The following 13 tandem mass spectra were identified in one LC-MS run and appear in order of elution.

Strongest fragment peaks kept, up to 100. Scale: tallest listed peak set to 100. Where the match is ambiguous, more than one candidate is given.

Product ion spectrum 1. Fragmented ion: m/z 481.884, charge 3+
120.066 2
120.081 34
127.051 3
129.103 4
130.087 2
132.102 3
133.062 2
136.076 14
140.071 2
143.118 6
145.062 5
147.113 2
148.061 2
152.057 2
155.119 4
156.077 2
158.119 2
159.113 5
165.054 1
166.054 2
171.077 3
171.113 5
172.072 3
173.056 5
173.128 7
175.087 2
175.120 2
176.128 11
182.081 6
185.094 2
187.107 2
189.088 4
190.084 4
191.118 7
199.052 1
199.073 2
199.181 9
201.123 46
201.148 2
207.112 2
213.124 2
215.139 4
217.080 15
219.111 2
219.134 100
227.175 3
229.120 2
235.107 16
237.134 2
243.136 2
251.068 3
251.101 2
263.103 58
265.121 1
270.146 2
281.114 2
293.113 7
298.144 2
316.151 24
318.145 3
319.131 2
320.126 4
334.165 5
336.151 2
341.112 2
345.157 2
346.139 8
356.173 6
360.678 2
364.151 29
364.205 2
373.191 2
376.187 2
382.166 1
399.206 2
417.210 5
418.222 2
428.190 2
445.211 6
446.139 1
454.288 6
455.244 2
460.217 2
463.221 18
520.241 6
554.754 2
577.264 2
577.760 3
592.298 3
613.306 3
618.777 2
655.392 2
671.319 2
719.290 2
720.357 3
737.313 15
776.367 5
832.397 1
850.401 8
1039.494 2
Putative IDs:
#1 AFHVHQFGDNTNG | probable, 85%
#2 another sequence or form | unlikely, 15%
Elemental formula: C63H86N20O20; Neutral mass: 1442.630 Da; Peptide ends: one end was not made by the enzyme
Explained peaks: 190.084 = y2 | 219.111 = b2 | 356.173 = b3 | 455.244 = b4 | 592.298 = b5 | 720.357 = b6 | 360.678 = b6++ | 1039.494 = b9 | 520.241 = b9++ | 577.264 = b10++ | 172.072 = y2-H2O | 173.056 = y2-NH3 | 850.401 = b7-NH3 | 618.777 = b11-H2O++ | 191.118 = a2 | 120.081 = immonium F | 577.760 = b10++ 13C

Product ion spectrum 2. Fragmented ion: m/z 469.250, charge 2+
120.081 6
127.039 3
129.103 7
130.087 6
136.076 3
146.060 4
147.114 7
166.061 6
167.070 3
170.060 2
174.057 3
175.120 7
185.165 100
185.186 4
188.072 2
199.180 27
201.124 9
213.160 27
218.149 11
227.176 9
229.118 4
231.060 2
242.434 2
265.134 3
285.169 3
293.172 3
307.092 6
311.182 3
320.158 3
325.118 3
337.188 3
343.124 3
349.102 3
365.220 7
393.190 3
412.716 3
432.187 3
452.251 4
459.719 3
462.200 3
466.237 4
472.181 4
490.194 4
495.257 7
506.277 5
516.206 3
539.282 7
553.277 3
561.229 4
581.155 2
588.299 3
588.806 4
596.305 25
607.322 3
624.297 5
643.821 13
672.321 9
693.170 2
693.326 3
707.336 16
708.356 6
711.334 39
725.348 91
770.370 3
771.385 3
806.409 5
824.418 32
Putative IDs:
#1 LVEGSSFAK | confident, 99%
Elemental formula: C42H68N10O14; Neutral mass: 936.485 Da; Peptide ends: one end was not made by the enzyme
Explained peaks: 147.114 = y1 | 218.149 = y2 | 365.220 = y3 | 452.251 = y4 | 539.282 = y5 | 596.305 = y6 | 725.348 = y7 | 824.418 = y8 | 412.716 = y8++ | 213.160 = b2 | 129.103 = y1-H2O | 130.087 = y1-NH3 | 201.124 = y2-NH3 | 707.336 = y7-H2O | 806.409 = y8-H2O | 185.165 = a2 | 229.118 = VE internal | 120.081 = immonium F

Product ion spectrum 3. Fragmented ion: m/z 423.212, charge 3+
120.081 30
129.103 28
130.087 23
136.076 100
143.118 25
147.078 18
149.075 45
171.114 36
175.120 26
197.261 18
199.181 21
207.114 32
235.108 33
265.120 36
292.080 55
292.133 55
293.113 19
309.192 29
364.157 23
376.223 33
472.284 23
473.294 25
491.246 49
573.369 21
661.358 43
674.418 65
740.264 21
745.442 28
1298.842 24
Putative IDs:
#1 AYEEIGLDTQK at M+1 | confident, 99%
Elemental formula: C55H87N13O21; Neutral mass: 1266.614 Da (M+1 peak)
Explained peaks: 376.223 = y3 | 491.246 = y4 | 661.358 = y6 | 235.108 = b2 | 364.157 = b3 | 129.103 = y1-H2O | 130.087 = y1-NH3 | 207.114 = a2 | 136.076 = immonium Y

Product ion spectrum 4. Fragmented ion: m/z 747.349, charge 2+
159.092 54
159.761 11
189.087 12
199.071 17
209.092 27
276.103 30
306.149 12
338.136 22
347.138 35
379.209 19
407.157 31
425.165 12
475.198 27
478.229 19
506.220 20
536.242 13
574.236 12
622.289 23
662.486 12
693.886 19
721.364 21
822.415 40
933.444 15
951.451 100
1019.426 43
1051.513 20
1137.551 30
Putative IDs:
#1 EPESVETVNEGFR at M+1 | confident, 99%
Elemental formula: C63H97N17O25; Neutral mass: 1492.683 Da (M+1 peak)
Explained peaks: 379.209 = y3 | 622.289 = y5 | 721.364 = y6 | 822.415 = y7 | 951.451 = y8 | 1137.551 = y10 | 933.444 = y8-H2O | 209.092 = b2-H2O | 338.136 = b3-H2O | 425.165 = b4-H2O

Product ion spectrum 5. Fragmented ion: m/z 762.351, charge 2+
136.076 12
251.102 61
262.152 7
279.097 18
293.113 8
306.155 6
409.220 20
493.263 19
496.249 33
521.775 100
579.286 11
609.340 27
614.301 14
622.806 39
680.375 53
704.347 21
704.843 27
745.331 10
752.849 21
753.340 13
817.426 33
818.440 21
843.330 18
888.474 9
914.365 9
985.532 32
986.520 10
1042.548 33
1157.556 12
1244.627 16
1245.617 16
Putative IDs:
#1 DYSDGPAHAISFSR at M+1 | confident, 99%
Elemental formula: C66H95N19O23; Neutral mass: 1522.687 Da (M+1 peak)
Explained peaks: 262.152 = y2 | 409.220 = y3 | 496.249 = y4 | 609.340 = y5 | 680.375 = y6 | 817.426 = y7 | 888.474 = y8 | 985.532 = y9 | 493.263 = y9++ | 1042.548 = y10 | 521.775 = y10++ | 1157.556 = y11 | 579.286 = y11++ | 622.806 = y12++ | 704.347 = y13++ | 279.097 = b2 | 843.330 = b8 | 914.365 = b9 | 614.301 = y12-NH3++ | 251.102 = a2 | 752.849 = precursor-H2O++ | 753.340 = precursor-NH3++ | 306.155 = PAH internal | 136.076 = immonium Y | 704.843 = y13++ 13C

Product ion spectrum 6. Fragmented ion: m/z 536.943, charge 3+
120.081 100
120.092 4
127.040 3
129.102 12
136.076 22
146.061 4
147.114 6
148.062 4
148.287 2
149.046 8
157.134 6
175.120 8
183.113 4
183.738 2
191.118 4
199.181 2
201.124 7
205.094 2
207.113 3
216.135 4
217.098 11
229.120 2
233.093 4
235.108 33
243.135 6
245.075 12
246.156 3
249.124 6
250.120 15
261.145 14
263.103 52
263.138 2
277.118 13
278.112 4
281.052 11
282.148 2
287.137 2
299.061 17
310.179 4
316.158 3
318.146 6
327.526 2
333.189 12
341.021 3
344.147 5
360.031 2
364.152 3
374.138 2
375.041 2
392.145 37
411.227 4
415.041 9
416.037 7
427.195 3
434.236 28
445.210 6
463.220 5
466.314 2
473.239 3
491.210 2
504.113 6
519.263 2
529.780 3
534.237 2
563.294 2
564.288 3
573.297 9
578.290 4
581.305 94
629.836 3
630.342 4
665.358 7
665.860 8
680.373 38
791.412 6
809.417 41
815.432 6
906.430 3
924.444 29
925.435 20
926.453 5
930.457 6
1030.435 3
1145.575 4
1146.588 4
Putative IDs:
#1 NYAISKDTGFVTYK at M+2 | probable, 95%
Elemental formula: C74H111N17O23; Neutral mass: 1607.807 Da (M+2 peak)
Explained peaks: 147.114 = y1 | 310.179 = y2 | 411.227 = y3 | 815.432 = y7 | 930.457 = y8 | 529.780 = y9++ | 1145.575 = y10 | 573.297 = y10++ | 629.836 = y11++ | 665.358 = y12++ | 278.112 = b2 | 129.102 = y1-H2O | 564.288 = y10-H2O++ | 445.210 = b4-NH3 | 250.120 = a2 | 120.081 = immonium F | 136.076 = immonium Y | 630.342 = y11++ 13C | 665.860 = y12++ 13C | 1146.588 = y10 13C

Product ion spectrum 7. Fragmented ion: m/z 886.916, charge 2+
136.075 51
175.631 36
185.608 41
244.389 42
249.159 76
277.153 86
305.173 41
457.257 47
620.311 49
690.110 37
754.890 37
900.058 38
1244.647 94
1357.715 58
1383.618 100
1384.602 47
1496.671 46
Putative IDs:
#1 YLLNQNEDYYANRP | probable, 85%
#2 another sequence or form | unlikely, 15%
Elemental formula: C79H113N21O26; Neutral mass: 1771.817 Da; Peptide ends: one end was not made by the enzyme
Explained peaks: 457.257 = y4 | 620.311 = y5 | 1496.671 = y12 | 277.153 = b2 | 249.159 = a2 | 136.075 = immonium Y

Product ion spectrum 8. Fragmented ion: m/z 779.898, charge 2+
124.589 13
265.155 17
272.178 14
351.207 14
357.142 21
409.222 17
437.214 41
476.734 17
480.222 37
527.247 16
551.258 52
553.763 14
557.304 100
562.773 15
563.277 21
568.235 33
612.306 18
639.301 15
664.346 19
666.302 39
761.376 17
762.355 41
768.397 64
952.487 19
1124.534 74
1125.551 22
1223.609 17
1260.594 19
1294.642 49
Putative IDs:
#1 RSEAIPNPSGDVAVF | probable, 90%
Elemental formula: C68H107N19O23; Neutral mass: 1557.781 Da; Peptide ends: one end was not made by the enzyme
Explained peaks: 265.155 = y2 | 557.304 = b5 | 768.397 = b7 | 952.487 = b9 | 1124.534 = b11 | 562.773 = b11++ | 1223.609 = b12 | 612.306 = b12++ | 1294.642 = b13 | 553.763 = b11-H2O++ | 357.142 = PSGD internal | 527.247 = PSGDVA internal | 568.235 = PNPSGD internal

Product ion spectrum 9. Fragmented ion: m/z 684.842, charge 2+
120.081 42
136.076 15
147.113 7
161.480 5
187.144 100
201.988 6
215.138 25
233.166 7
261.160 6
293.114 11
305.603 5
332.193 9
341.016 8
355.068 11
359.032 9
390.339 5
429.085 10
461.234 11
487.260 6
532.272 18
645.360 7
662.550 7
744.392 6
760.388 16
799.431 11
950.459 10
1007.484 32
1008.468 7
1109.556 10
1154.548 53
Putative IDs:
#1 TIFGW(+3.99)DIAEGQK | probable, 90%
Elemental formula: C62H93N15O20; Neutral mass: 1367.669 Da
Explained peaks: 147.113 = y1 | 332.193 = y3 | 461.234 = y4 | 532.272 = y5 | 645.360 = y6 | 760.388 = y7 | 950.459 = y8 | 1007.484 = y9 | 1154.548 = y10 | 215.138 = b2 | 187.144 = a2 | 233.166 = IF-CO internal | 261.160 = IF internal | 120.081 = immonium F

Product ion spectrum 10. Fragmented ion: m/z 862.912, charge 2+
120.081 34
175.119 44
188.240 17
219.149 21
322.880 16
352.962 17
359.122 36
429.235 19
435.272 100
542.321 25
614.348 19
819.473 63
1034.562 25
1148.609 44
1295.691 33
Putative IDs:
#1 DQDAFNGALDQVYLR | probable, 90%
Elemental formula: C75H113N21O26; Neutral mass: 1723.809 Da
Explained peaks: 175.119 = y1 | 1034.562 = y9 | 1148.609 = y10 | 1295.691 = y11 | 359.122 = b3 | 120.081 = immonium F

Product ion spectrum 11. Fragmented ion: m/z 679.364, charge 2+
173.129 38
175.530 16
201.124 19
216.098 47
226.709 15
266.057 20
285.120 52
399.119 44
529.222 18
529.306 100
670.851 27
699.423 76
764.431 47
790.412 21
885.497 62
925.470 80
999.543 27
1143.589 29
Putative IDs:
#1 SLSANWGLPSLGR | probable, 90%
Elemental formula: C60H96N18O18; Neutral mass: 1356.713 Da; Peptide ends: one end was not made by the enzyme
Explained peaks: 529.306 = y5 | 699.423 = y7 | 885.497 = y8 | 999.543 = y9 | 201.124 = b2 | 173.129 = a2 | 670.851 = precursor-NH3++

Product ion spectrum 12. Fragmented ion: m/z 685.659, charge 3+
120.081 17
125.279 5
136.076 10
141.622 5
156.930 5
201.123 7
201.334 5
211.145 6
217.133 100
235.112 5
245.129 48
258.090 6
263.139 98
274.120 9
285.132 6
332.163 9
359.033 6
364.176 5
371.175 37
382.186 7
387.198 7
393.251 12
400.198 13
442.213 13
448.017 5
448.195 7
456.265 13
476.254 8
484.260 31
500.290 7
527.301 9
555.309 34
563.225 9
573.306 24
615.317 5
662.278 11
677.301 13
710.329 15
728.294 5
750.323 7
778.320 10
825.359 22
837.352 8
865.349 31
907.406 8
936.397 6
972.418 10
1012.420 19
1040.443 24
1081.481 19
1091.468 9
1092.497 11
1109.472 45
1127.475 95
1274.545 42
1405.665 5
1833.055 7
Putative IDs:
#1 SLGFANC(+57.02)LVGQYEDIPDR at M+1 | probable, 90%
Elemental formula: C89H136N24O30S; Neutral mass: 2053.955 Da (M+1 peak)
Explained peaks: 387.198 = y3 | 500.290 = y4 | 615.317 = y5 | 907.406 = y7 | 1092.497 = y9 | 201.123 = b2 | 476.254 = b5 | 750.323 = b7 | 120.081 = immonium F | 136.076 = immonium Y

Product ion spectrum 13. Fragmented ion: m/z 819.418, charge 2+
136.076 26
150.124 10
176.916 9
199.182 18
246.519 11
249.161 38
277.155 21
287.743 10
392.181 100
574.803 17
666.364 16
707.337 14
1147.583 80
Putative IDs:
#1 IYDVPNNGVWSFVK | probable, 90%
Elemental formula: C78H112N18O21; Neutral mass: 1636.821 Da
Explained peaks: 666.364 = y5 | 1147.583 = y10 | 277.155 = b2 | 392.181 = b3 | 249.161 = a2 | 136.076 = immonium Y

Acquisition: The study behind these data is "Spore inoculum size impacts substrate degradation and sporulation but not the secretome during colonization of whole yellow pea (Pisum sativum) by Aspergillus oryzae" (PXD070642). The study's record names Lathyrus oleraceus and Aspergillus oryzae RIB40. Sample conditions: material: aqueous extract of colonized pea; time: 7 days; medium: whole yellow pea (solid-state fermentation). The sample was digested using trypsin. Run on Orbitrap Exploris 480.